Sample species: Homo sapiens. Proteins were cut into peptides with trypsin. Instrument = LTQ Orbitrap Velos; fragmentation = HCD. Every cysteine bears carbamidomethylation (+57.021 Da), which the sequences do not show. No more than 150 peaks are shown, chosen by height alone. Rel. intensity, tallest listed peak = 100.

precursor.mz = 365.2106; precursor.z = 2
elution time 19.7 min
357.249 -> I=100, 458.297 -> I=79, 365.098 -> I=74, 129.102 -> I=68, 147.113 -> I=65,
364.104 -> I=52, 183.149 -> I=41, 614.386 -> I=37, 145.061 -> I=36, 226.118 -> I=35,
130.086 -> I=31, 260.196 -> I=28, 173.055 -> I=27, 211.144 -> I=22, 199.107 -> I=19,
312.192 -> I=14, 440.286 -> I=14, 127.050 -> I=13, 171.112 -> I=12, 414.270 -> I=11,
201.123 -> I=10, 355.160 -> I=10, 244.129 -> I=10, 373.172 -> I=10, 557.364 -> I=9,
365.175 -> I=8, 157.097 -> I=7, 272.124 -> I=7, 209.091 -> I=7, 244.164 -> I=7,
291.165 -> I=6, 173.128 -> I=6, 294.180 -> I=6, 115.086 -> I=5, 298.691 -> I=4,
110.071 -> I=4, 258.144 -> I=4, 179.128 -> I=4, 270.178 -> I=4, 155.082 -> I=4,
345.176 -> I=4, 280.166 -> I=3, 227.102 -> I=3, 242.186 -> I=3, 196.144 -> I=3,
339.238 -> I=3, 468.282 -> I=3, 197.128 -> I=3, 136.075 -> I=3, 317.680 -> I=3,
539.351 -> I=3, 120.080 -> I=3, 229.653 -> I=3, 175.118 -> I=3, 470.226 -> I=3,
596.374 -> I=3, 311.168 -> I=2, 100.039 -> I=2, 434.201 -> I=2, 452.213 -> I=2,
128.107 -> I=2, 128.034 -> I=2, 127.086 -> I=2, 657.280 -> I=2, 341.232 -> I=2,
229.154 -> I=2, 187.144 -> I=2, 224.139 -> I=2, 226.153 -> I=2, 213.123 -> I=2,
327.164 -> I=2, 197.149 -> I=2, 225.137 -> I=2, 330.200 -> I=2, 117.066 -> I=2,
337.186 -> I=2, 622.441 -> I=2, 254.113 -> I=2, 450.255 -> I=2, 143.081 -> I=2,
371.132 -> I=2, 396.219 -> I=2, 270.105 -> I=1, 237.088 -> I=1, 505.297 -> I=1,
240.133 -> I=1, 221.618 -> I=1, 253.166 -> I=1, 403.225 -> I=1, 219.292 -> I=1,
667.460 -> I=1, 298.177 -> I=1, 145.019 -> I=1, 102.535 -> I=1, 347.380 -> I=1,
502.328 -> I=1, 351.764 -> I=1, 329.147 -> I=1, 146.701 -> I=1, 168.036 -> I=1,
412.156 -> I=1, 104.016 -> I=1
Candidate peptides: {"DGVTPIK": "very high"}
Modifications: none | Molecular formula: C32H56N8O11 | Theoretical neutral mass: 728.4069 Da | Intensity explained: 69% | Cleavages seen: 6 of 6 | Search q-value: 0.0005 | Protein's organism: Homo sapiens | Observed mass: 728.407 Da | Order not shown by the fragments: none
Annotated peaks:
y1 +K: 147.113
y2 +I: 260.196
y3 +P: 357.249
y4 +T: 458.297
y4²⁺: 229.653
y5 +V: 557.364
y6 +G: 614.386
b2 +DG: 173.055
b3 +V: 272.124
b4 +T: 373.172
b5 +P: 470.226
y1-H2O: 129.102
y1-NH3: 130.086
y2-H2O: 242.186
y3-H2O: 339.238
y4-H2O: 440.286
y5-H2O: 539.351
y5-H2O²⁺: 270.178
y6-H2O: 596.374
y6-H2O²⁺: 298.691
b3-H2O: 254.113
b4-H2O: 355.160
b5-H2O: 452.213
a2: 145.061
a3: 244.129
a4: 345.176
int(GV): 157.097
int(TP-CO): 171.112
int(VT-CO): 173.128
int(PI-CO): 183.149
int(TP): 199.107
int(VT): 201.123
int(PI): 211.144
int(GVT-H2O): 240.133
int(GVT): 258.144
int(VTP-H2O): 280.166
int(TPI-H2O): 294.180
int(VTP): 298.177
int(TPI): 312.192